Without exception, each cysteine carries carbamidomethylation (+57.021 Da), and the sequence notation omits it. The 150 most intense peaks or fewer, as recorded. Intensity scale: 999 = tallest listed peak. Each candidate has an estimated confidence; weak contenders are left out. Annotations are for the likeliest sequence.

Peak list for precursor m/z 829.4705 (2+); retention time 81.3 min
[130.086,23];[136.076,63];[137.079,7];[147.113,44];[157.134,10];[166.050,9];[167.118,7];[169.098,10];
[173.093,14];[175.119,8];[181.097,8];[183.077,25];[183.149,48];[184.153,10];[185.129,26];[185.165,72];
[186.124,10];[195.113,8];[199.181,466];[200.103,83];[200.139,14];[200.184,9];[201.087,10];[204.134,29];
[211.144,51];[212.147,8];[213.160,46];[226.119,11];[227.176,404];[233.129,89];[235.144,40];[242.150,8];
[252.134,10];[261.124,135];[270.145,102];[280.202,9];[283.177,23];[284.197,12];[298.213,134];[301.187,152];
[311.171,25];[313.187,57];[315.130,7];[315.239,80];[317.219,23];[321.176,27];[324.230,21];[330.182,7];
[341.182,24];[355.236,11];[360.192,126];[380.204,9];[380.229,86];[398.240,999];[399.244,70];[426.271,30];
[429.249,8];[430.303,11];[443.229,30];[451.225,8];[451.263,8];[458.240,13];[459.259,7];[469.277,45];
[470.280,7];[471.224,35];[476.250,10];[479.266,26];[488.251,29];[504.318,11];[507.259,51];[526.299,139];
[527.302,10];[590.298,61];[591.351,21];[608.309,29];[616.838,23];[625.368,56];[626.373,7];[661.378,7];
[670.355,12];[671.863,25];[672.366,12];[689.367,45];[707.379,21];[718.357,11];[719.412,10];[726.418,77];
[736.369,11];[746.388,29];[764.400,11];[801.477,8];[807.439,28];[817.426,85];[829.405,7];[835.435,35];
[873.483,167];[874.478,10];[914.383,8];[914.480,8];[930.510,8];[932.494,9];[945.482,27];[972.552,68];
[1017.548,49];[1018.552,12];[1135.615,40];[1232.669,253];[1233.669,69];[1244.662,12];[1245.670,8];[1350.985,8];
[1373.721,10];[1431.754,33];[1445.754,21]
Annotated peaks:
  147.113 y1
  204.134 y2
  301.187 y3
  398.240 y4
  469.277 y5
  526.299 y6
  625.368 y7
  726.418 y8
  873.483 y9
  972.552 y10
  1135.615 y11
  1232.669 y12
  616.838 y12^2
  1431.754 y14
  227.176 b2
  298.213 b3
  426.271 b4
  130.086 y1-NH3
  186.124 y2-H2O
  283.177 y3-H2O
  380.229 y4-H2O
  671.863 y13-H2O^2
  707.379 y14-H2O^2
  280.202 b3-H2O
  199.181 a2
  157.134 internal IA-CO
  167.118 internal PP-CO
  169.098 internal AP
  185.129 internal IA
  195.113 internal PP
  200.103 internal AQ
  226.119 internal QP
  233.129 internal PY-CO
  252.134 internal PPG
  261.124 internal PY
  313.187 internal IAQ
  360.192 internal PYV
  488.251 internal QPYV
  507.259 internal PYVF
  608.309 internal PYVFT
  136.076 immonium Y
  137.079 immonium Y 13C
  200.184 a2 13C
  399.244 y4 13C
  470.280 y5 13C
  527.302 y6 13C
  626.373 y7 13C
  672.366 y13-H2O^2 13C
  1233.669 y12 13C
Call: IIAQPYVFTVGAPPGK (confidence 0.99)
Chemical formula: C80H124N18O20 | Monoisotopic mass: 1656.9239 Da | Organism: Cajanus cajan | Measured neutral mass: 1656.926 Da

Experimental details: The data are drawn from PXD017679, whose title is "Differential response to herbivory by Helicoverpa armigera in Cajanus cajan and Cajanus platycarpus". The sample was taken from Cajanus cajan. Sample details: material: leaf. The protease here was trypsin. The instrument used was Q Exactive HF.